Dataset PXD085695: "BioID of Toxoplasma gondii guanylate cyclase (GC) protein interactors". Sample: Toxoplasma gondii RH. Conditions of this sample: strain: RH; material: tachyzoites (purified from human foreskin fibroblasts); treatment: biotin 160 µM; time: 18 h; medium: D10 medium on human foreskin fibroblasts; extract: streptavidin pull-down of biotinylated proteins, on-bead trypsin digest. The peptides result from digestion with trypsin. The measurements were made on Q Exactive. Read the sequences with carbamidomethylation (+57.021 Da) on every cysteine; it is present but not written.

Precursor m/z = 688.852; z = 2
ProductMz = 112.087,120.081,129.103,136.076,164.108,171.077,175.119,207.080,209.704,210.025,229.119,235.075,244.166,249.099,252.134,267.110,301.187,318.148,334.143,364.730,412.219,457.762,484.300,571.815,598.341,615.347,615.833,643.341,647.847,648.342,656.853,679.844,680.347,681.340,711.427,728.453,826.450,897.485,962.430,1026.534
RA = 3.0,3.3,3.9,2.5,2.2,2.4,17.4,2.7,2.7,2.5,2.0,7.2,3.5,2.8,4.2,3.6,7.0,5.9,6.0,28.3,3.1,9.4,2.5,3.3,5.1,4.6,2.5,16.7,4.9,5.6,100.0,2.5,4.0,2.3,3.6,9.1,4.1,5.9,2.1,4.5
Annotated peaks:
| m/z | ion |
|---|---|
| 175.119 | y1 |
| 728.453 | y6 |
| 364.730 | y6^2+ |
| 457.762 | y8^2+ |
| 571.815 | y10^2+ |
| 235.075 | b2 |
| 334.143 | b3 |
| 484.300 | y4-17 |
| 598.341 | y5-17 |
| 711.427 | y6-17 |
| 826.450 | y7-17 |
| 897.485 | y8-17 |
| 1026.534 | y9-17 |
| 171.077 | b2-64 |
| 207.080 | a2 |
| 656.853 | parent-64^2+ |
| 679.844 | parent-18^2+ |
| 112.087 | imm R-17 |
| 680.347 | parent-18^2+ iso1 |
Possible sequences:
1. M[Oxidation]SVEADINGLRR - 90%
Molecular formula: C55H97N19O20S
Monoisotopic mass: 1375.6878 Da
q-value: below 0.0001
Neutral mass: 1375.689 Da
Order taken from the database: M1-S2, A5-D6, I7-R11